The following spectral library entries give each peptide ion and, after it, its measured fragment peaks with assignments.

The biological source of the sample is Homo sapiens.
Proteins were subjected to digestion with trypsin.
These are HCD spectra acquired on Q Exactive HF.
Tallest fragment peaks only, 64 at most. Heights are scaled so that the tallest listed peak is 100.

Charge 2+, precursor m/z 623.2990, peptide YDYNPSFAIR
86.097	37	imm L/I
127.086	5	?
129.102	18	?
130.086	5	?
134.332	5	?
136.076	100	imm Y
147.113	7	?
157.134	7	int AI-CO
175.120	18	y1
185.128	29	int AI
226.016	21	?
233.092	11	?
249.159	9	?
251.103	19	a2
256.165	6	?
257.124	5	?
274.188	10	?
277.156	7	?
279.098	22	b2
506.309	6	y4
520.180	9	?
587.313	8	?
690.391	74	y6
705.394	37	?
804.436	30	y7
871.460	10	?
967.496	25	y8
970.532	17	?
Estimated confidence: secure, 99%